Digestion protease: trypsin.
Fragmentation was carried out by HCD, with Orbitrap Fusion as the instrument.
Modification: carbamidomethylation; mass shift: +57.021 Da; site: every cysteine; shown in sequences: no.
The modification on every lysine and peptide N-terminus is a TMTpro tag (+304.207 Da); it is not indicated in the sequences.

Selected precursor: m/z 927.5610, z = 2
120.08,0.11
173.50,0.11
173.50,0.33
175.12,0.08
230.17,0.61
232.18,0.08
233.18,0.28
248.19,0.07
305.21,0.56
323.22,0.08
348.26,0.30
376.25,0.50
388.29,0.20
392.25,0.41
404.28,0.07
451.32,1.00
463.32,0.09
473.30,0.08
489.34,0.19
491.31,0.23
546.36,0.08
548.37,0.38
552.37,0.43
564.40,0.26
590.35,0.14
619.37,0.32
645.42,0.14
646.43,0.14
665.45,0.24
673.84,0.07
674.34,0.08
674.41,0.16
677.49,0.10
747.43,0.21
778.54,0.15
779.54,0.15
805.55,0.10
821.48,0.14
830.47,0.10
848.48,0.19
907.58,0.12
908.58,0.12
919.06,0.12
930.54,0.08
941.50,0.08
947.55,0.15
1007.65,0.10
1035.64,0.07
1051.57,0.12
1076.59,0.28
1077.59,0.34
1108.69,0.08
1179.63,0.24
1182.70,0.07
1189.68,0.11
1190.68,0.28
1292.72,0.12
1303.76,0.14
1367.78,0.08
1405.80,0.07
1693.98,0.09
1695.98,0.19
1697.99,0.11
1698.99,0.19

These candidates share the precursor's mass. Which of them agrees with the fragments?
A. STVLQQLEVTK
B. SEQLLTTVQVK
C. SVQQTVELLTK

SVQQTVELLTK, candidate C.

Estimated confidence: 99%
Assigned peaks: 451.32 -> y1 +K, 552.37 -> y2 +T, 665.45 -> y3 +L, 778.54 -> y4 +L, 907.58 -> y5 +E, 392.25 -> b1 +S, 491.31 -> b2 +V, 619.37 -> b3 +Q, 747.43 -> b4 +Q, 848.48 -> b5 +T, 947.55 -> b6 +V, 1076.59 -> b7 +E, 1189.68 -> b8 +L, 473.30 -> b2-H2O, 830.47 -> b5-H2O, 463.32 -> a2, 305.21 -> cleaved tag, 908.58 -> y5 M+1, 1077.59 -> b7 M+1